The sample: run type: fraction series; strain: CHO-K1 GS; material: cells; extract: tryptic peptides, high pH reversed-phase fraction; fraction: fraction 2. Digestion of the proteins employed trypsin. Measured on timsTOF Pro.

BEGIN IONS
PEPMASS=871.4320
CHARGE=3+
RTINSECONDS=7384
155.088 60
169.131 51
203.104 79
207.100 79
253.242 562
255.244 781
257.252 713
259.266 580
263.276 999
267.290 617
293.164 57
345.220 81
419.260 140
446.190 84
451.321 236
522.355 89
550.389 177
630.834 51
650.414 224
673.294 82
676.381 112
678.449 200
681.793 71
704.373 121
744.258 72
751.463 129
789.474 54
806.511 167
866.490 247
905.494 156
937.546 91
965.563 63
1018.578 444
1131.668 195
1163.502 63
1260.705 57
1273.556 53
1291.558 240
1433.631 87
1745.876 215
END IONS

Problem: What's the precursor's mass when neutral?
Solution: In daltons, 2611.274, from (m/z − 1.00728) × 3.

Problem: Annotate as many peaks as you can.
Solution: 451.32 [y1 +K[TMTpro]]; 550.39 [y2 +V]; 678.45 [y3 +Q]; 806.51 [y4 +Q]; 937.55 [y5 +M]; 419.26 [b1 +[TMTpro]-N]; 704.37 [b4 +PGM]; 1291.56 [b10]; 1433.63 [b12 +AA]; 789.47 [y4-NH3]; 1273.56 [b10-H2O]

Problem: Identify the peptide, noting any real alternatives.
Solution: [TMTpro]-NPGMGNGDDEAAELMQQVK[TMTpro] (99%)
Apparently also in the isolation window: [TMTpro]-ELETQLLEQC[Carbamidomethyl]TVDTGAAK[TMTpro]/3 at m/z 872.13, with 522.36 [y2]; 650.41 [y4]; 676.38 [b3]; 751.46 [y5]; 866.49 [y6]; 905.49 [b5]; 965.56 [y7]; 1018.58 [b6]; 1131.67 [b7]; 1260.71 [b8]